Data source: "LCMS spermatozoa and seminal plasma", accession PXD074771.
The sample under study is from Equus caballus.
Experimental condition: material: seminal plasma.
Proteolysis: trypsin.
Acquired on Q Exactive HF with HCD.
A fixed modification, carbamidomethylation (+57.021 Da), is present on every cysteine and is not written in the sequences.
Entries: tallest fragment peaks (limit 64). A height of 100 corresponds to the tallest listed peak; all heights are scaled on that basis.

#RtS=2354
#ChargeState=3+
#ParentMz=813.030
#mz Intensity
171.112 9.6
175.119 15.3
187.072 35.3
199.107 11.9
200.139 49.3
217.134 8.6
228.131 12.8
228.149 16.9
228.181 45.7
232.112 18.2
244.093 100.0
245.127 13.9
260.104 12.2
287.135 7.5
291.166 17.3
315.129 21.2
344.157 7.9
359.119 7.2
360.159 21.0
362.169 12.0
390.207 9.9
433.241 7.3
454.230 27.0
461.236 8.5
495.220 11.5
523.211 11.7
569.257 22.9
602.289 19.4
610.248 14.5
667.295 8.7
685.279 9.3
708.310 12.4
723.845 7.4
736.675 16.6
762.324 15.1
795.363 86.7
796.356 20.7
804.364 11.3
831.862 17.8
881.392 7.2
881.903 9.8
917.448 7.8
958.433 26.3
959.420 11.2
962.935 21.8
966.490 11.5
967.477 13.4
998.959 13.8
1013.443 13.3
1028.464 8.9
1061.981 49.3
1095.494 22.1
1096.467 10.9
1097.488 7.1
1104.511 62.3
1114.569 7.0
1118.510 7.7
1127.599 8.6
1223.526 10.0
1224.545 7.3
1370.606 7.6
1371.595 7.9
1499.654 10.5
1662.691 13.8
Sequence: DAGAPTYVYEFQHYPSFSSDR
Confidence: 99%
Chemical formula: C111H149N27O36; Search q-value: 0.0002; Protein: Carboxylic ester hydrolase (LOC100051065, A0A3Q2LAR7); Residues: 437-457; Species: Equus caballus; Neutral mass: 2436.068 Da; Stretches of unproven order: D1-A2, P15-D20
Fragment annotation: 171.112 int PT-CO, 175.119 y1, 187.072 b2, 199.107 int PT, 244.093 b3, 287.135 a4, 315.129 b4, 344.157 int PTY-H2O, 362.169 int PTY, 461.236 int PTYV, 495.220 b6-H2O, 795.363 y7, 831.862 y13(2+), 881.392 y14(2+), 958.433 y8, 962.935 y15(2+), 1013.443 y16(2+), 1061.981 y17(2+), 1095.494 y9, 1097.488 y18(2+), 1223.526 y10, 1370.606 y11, 1499.654 y12, 1662.691 y13